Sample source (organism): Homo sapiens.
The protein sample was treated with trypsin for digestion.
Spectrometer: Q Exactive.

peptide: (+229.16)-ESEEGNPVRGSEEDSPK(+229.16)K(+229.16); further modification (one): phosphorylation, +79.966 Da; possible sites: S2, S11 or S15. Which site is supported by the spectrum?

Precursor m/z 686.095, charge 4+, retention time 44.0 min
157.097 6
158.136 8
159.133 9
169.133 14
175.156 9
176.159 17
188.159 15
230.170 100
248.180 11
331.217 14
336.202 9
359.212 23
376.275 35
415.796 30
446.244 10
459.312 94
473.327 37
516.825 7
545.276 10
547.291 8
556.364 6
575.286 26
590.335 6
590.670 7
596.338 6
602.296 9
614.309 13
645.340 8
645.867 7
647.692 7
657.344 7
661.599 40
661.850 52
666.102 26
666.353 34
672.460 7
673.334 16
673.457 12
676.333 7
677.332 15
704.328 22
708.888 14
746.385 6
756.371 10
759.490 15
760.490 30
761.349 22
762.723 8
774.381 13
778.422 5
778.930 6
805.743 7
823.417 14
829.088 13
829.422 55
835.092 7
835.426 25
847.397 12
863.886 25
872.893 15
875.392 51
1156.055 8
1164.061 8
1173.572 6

So it is S11: (+229.16)-ESEEGNPVRGS(+79.97)EEDSPK(+229.16)K(+229.16). Compatible with y4^2 at 459.312, y5^2 at 516.825 and y7^2 at 645.867: S11. Not compatible: S15. Modification at S11 explains b3 at 575.286, b4 at 704.328 and b6 at 875.392; modification at S2 does not.

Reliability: almost certain, 99%
Peak labels: 230.170 is cleaved tag; 459.312 is y4^2; 661.850 is prec-98^4 M+1; 875.392 is b6; 661.599 is prec-98^4; 376.275 is y1; 415.796 is y3^2; 575.286 is b3; 863.886 is b14-98^2; 359.212 is b1; 704.328 is b4; 761.349 is b5; 677.332 is b11-98^2; 708.888 is y9-98^2; 331.217 is a1; 614.309 is b9^2; 847.397 is a6; 446.244 is b2; 547.291 is a3; 516.825 is y5^2; 676.333 is a4; 645.867 is y7^2